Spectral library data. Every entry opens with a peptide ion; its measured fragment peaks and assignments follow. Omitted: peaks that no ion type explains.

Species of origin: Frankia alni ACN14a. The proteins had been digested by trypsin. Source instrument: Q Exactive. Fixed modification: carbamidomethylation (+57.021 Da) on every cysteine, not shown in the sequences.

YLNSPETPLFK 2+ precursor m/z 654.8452
(102.055,7) "imm E"
(120.081,21) "imm F"
(129.102,22) "y1-H2O"
(130.086,8) "y1-NH3"
(136.076,100) "imm Y"
(147.113,14) "y1"
(171.112,8) "int. TP-CO"
(174.088,7) "int. NS-CO"
(183.149,7) "int. PL-CO"
(185.091,3) "int. SP"
(199.107,3) "int. TP"
(202.082,10) "int. NS"
(211.144,11) "int. PL"
(228.134,7) "int. LN"
(249.160,82) "a2"
(277.155,25) "b2"
(294.182,14) "y2"
(328.150,6) "int. PET"
(358.214,3) "int. PLF"
(391.196,10) "b3"
(416.235,13) "y7 2+"
(504.319,42) "y4"
(605.368,11) "y5"
(831.463,37) "y7"
(918.495,14) "y8"
(1015.515,8) "b9"
(1032.537,28) "y9"
ID confidence: secure

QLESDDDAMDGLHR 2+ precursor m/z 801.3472
(175.119,61) "y1"
(203.067,4) "int. SD"
(214.155,70) "a2"
(224.139,26) "b2-H2O"
(225.123,37) "b2-NH3"
(242.150,31) "b2"
(312.178,34) "y2"
(353.183,20) "b3-H2O"
(354.166,17) "b3-NH3"
(371.192,13) "b3"
(425.265,4) "y3"
(433.119,7) "int. SDDD"
(441.200,6) "b4-NH3"
(482.284,100) "y4"
(555.242,6) "b5-H2O"
(556.233,4) "b5-NH3"
(597.309,36) "y5"
(616.249,6) "y11 2+"
(670.269,7) "b6-H2O"
(671.251,4) "b6-NH3"
(671.769,6) "y12-H2O 2+"
(680.770,5) "y12 2+"
(728.350,49) "y6"
(785.297,6) "b7-H2O"
(786.285,4) "b7-NH3"
(792.340,90) "precursor-H2O 2+"
(799.387,64) "y7"
(914.418,46) "y8"
(1029.439,48) "y9"
(1102.400,6) "b10-H2O"
(1144.474,31) "y10"
(1231.504,63) "y11"
(1342.530,21) "y12-H2O"
(1360.543,65) "y12"
ID confidence: secure

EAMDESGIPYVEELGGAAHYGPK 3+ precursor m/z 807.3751
(173.092,28) "a2"
(183.076,15) "b2-H2O"
(201.087,35) "b2"
(217.082,6) "int. ES"
(233.128,27) "int. PY-CO"
(244.165,7) "y2"
(245.077,28) "int. DE"
(247.075,18) "int. MD"
(259.091,6) "int. EE"
(261.123,41) "int. PY"
(301.187,14) "y3"
(314.118,19) "b3-H2O"
(332.107,6) "int. DES"
(360.192,24) "int. PYV"
(376.116,10) "int. MDE"
(389.130,10) "int. DESG"
(429.144,18) "b4-H2O"
(464.250,18) "y4"
(489.235,21) "int. PYVE"
(601.310,15) "y5"
(618.277,25) "int. PYVEE"
(664.333,9) "y13 2+"
(672.347,16) "y6"
(731.364,10) "int. PYVEEL"
(743.382,9) "y7"
(794.394,87) "y15 2+"
(800.404,26) "y8"
(833.331,9) "b8"
(857.427,100) "y9"
(970.511,40) "y10"
(1099.553,29) "y11"
(1210.585,7) "y12-H2O"
(1228.595,49) "y12"
(1327.664,22) "y13"
(1490.736,7) "y14"
(1587.784,51) "y15"
ID confidence: secure